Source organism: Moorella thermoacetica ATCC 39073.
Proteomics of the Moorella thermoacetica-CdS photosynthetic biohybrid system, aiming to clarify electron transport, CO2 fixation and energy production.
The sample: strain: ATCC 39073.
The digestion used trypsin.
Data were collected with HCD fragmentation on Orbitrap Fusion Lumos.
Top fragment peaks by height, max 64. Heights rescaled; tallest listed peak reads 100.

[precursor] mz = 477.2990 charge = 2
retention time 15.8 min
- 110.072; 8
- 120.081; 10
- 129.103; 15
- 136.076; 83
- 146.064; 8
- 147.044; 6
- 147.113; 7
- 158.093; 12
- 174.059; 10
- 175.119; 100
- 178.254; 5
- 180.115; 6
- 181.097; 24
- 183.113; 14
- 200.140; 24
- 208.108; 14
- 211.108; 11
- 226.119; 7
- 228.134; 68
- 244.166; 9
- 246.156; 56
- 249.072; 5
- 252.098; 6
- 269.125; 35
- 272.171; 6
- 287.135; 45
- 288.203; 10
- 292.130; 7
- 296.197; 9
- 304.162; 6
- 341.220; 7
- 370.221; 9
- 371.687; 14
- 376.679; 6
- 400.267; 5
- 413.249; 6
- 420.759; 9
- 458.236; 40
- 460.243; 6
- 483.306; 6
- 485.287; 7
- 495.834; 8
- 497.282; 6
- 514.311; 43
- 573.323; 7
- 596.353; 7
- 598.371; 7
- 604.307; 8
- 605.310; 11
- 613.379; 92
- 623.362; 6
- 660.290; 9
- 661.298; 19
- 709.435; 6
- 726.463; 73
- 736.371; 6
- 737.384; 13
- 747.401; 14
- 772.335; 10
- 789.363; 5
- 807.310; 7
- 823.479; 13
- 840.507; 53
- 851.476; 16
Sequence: INIVNRPK 0.99
Monoisotopic mass: 952.5818 Da | Mass error: +1.7 ppm | Cleavages seen: 7 of 7 | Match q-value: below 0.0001
Peak annotations:
| m/z | ion |
|---|---|
| 129.10 | y1-H2O |
| 147.11 | y1 |
| 200.14 | a2 |
| 211.11 | b2-NH3 |
| 228.13 | b2 |
| 244.17 | y2 |
| 341.22 | b3 |
| 370.22 | internal VNR |
| 400.27 | y3 |
| 420.76 | y7++ |
| 483.31 | internal IVNR |
| 497.28 | y4-NH3 |
| 514.31 | y4 |
| 596.35 | y5-NH3 |
| 613.38 | y5 |
| 709.44 | y6-NH3 |
| 726.46 | y6 |
| 823.48 | y7-NH3 |
| 840.51 | y7 |